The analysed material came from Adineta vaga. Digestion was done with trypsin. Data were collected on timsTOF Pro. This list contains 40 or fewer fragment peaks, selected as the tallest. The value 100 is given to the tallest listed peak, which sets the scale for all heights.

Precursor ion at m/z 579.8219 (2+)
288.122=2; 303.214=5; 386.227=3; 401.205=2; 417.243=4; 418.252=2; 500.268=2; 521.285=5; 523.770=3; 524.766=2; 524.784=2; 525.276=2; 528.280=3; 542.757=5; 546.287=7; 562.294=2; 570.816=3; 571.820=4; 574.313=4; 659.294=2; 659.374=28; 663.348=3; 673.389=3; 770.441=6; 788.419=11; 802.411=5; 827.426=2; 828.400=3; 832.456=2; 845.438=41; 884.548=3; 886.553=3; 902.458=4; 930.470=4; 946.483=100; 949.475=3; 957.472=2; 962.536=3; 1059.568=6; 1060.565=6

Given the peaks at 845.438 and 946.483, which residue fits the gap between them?
Here the gap is 101.045, a match for threonine (T) with its residue mass of 101.048.

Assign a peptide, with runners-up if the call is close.
* VITGELEELR (99%)

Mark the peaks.
  401.205 int ITGE
  417.243 y3
  500.268 b5
  521.285 y9-H2O²⁺
  528.280 y4-H2O
  546.287 y4
  570.816 parent-H2O²⁺
  659.374 y5
  788.419 y6
  827.426 y7-H2O
  828.400 y7-NH3
  845.438 y7
  946.483 y8
  1059.568 y9
  1060.565 y9 isotope

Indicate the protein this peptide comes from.
Myosin heavy chain (EDS130_LOCUS17796, A0A814KYG7, Adineta ricciae), residues 2030 to 2039 (other genes whose proteins hold it: 7).

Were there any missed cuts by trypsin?
There are none.